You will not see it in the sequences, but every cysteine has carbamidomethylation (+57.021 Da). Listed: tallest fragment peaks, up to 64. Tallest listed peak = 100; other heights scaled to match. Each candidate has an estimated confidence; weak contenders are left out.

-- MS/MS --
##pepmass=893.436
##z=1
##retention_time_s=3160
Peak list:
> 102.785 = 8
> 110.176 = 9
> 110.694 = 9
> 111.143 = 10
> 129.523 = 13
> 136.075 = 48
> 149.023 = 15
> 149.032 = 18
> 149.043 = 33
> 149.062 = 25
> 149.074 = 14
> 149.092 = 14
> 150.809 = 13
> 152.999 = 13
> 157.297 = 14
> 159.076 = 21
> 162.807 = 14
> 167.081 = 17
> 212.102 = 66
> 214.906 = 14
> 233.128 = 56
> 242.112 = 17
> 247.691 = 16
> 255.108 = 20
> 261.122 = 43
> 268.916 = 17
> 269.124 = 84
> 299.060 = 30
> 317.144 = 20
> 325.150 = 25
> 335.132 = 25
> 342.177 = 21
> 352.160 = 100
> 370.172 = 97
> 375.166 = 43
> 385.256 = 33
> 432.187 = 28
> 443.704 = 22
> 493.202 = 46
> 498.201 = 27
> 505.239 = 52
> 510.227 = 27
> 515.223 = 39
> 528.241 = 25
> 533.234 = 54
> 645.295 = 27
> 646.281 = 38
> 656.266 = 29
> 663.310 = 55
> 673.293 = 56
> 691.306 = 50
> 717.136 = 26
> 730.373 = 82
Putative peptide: YPNGTSAAL
Confidence: near certain
Mods: none
Formula: C39H60N10O14
Matched intensity: 48%
Source protein: Cold shock domain-containing protein E1 (CSDE1, O75534)
Protein positions: 16-24
Protein's organism: Homo sapiens
Fragment ions:
ion	m/z
y8	730.373
b2	261.122
b3	375.166
b4	432.187
b5	533.234
b7	691.306
b5-H2O	515.223
b7-H2O	673.293
a2	233.128
a5	505.239
a7	663.310
PNG internal	269.124
GTSA internal	317.144
PNGT internal	370.172
PNGTSA internal	528.241
immonium Y	136.075

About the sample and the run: The sample was taken from Homo sapiens. Conditions of this sample: strain: Jurkat; material: cells; health: T-cell acute lymphoblastic leukemia; treatment: lysis with sodium deoxycholate; dose: 0.25% (w/v); extract: HLA class I immunoprecipitation (W6/32); fraction: pooled even fractions. Proteolytic digestion was not part of the sample preparation. Data acquired on Orbitrap Fusion Lumos.